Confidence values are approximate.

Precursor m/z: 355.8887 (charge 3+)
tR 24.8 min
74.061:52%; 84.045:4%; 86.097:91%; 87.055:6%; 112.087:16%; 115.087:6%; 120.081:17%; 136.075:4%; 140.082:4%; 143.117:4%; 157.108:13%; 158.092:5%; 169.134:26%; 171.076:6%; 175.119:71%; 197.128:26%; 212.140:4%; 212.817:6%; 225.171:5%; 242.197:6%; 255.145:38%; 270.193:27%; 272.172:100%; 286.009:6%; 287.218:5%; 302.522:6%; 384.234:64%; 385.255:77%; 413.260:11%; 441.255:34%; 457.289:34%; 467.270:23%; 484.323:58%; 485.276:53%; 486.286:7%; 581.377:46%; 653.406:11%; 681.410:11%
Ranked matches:
1. RLNTPVIPR, 99%
Mods: none | Molecular formula: C47H84N16O12 | Precursor error: -1.1 ppm | Matched intensity: 87% | Measured neutral mass: 1064.644 Da | Order taken from the database: R1-L2
Peak assignments:
  74.061 imm(T)
  86.097 imm(L/I)
  87.055 imm(N)
  112.087 imm(R-NH3)
  157.108 y1-H2O
  158.092 y1-NH3
  169.134 internal PV-CO
  175.119 y1
  197.128 internal PV
  242.197 a2
  255.145 y2-NH3
  270.193 b2
  272.172 y2
  384.234 b3
  385.255 y3
  457.289 a4
  467.270 b4-H2O
  484.323 y4
  485.276 b4
  581.377 y5
  653.406 a6
  681.410 b6

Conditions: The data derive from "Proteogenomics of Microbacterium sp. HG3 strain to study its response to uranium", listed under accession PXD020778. Sampled organism(s): Microbacterium sp. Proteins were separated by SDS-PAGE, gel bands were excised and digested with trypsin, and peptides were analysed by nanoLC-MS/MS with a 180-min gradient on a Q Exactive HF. Experimental condition: strain: HG3. The proteins underwent trypsin digestion. Acquired on Q Exactive HF.